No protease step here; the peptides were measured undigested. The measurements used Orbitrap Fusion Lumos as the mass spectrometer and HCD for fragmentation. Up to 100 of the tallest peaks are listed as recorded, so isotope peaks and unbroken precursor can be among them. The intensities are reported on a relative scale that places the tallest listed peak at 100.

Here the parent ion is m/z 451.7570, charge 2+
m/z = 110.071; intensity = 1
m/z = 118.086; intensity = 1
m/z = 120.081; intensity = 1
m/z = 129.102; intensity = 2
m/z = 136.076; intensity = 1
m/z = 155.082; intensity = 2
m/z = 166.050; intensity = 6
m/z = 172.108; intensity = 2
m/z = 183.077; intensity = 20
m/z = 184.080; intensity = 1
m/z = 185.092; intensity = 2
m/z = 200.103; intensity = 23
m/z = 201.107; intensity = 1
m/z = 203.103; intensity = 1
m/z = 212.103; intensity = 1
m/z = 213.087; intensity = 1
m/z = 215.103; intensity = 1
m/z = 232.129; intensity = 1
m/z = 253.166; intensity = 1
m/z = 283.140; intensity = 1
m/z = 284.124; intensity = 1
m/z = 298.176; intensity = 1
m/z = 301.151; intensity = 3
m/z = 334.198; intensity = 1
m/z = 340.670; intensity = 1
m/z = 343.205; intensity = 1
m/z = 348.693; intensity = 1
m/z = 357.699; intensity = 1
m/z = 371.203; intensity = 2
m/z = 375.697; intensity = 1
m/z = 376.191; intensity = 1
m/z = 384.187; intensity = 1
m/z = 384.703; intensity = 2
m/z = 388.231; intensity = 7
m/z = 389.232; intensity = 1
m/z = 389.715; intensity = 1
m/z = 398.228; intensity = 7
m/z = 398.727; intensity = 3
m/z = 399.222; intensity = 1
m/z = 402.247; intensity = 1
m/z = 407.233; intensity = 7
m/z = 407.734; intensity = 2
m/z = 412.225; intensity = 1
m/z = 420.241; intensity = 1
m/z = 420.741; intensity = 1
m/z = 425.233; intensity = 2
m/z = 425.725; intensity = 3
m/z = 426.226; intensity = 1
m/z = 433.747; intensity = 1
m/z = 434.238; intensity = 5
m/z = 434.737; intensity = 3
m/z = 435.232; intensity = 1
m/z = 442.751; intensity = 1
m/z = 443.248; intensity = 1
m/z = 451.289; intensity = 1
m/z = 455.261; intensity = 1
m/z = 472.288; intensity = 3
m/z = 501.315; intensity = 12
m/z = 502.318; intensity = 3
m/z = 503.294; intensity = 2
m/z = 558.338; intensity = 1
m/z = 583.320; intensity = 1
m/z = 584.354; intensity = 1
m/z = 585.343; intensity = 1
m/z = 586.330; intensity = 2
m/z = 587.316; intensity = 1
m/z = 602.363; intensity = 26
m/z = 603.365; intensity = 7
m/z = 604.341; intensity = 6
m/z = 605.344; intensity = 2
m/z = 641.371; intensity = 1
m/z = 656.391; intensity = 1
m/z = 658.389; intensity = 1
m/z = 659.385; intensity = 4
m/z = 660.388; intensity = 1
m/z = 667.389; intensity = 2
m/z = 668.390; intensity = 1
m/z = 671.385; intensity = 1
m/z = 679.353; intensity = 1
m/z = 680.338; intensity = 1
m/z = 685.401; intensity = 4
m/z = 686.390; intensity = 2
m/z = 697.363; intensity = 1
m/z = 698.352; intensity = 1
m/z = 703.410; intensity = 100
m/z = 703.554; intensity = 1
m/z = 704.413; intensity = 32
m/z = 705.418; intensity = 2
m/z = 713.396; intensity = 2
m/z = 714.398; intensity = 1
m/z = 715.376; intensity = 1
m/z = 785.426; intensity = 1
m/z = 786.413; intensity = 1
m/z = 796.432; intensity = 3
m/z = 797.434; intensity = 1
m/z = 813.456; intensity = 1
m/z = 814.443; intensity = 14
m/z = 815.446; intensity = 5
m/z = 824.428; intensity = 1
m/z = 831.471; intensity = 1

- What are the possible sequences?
    AQTTLRNV, 99%

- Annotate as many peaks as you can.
  y1 (118.086) | a2 (172.108) | b2-NH3 (183.077) | b2-NH3 13C (184.080) | TT-H2O internal (185.092) | b2 (200.103) | b2 13C (201.107) | TT internal (203.103) | y2-NH3 (215.103) | y2 (232.129) | b3-H2O (283.140) | b3-NH3 (284.124) | b3 (301.151) | y6-H2O^2 (343.205) | y3-NH3 (371.203) | b4-H2O (384.187) | b7-NH3^2 (384.703) | y3 (388.231) | y3 13C (389.232) | y7-H2O^2 (407.233) | y7-H2O^2 13C (407.734) | precursor-H2O^2 (442.751) | precursor-H2O^2 13C (443.248) | TTLR internal (472.288) | y4 (501.315) | y4 13C (502.318) | y5-H2O (584.354) | y5 (602.363) | y5 13C (603.365) | b6 (671.385) | y6-H2O (685.401) | y6-NH3 (686.390) | y6 (703.410) | y6 13C (704.413) | y6 13C2 (705.418) | b7 (785.426) | y7-H2O (813.456) | y7-NH3 (814.443) | y7-NH3 13C (815.446) | y7 (831.471)

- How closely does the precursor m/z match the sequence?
  The theoretical m/z is 451.7563, which gives an error of +1.5 ppm.

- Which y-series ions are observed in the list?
  y1, y2, y3, y4, y5, y6 and y7.

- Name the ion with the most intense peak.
  The peak at m/z 703.410 is assigned to y6, which represents the last 6 residues (TTLRNV), charge 1+.